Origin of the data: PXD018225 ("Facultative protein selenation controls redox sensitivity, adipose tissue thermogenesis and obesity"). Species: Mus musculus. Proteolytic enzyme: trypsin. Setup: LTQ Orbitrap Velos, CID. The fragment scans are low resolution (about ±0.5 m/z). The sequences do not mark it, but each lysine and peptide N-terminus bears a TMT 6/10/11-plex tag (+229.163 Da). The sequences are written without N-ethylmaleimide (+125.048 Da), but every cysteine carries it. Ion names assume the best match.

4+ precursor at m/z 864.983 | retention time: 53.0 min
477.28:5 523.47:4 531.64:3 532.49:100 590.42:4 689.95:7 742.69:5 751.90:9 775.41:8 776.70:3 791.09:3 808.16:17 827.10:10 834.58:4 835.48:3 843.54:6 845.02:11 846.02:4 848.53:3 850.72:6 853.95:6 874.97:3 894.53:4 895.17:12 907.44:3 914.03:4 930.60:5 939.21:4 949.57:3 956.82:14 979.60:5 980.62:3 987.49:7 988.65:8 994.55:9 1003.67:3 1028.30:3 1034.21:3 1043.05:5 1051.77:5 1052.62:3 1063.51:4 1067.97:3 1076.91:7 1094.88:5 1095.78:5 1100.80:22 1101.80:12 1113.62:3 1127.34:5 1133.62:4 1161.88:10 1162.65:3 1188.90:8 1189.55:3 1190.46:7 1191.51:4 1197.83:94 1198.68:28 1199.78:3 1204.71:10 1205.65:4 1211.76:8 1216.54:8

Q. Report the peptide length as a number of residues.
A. The peptide is 21 residues long.

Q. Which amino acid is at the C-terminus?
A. Lysine (K)

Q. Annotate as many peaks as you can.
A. 477.28 -> y(2) | 590.42 -> y(3) | 775.41 -> y(5) | 979.60 -> y(7) | 1204.71 -> y(9) | 939.21 -> y(12) 2+ | 1003.67 -> y(13) 2+ | 1197.83 -> y(16) 2+ | 1063.51 -> b(5) | 532.49 -> b(5) 2+ | 751.90 -> b(12) 3+ | 827.10 -> b(14) 3+ | 895.17 -> b(16) 3+ | 956.82 -> b(18) 3+ | 994.55 -> b(19) 3+ or y(13)-H2O 2+ | 980.62 -> y(7) iso1 | 1205.65 -> y(9) iso1

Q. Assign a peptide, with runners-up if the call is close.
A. TYPKDPYQEEKWPQGFGQLTK (99%)

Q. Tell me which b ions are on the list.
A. b5, b12, b14, b16 and b18.

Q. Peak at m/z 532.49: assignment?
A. What appears at m/z 532.49 is b(5) 2+, namely the first 5 residues (TYPKD), charge 2+.

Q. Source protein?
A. Lysosomal acid phosphatase (Acp2, P24638), residues 50 to 70.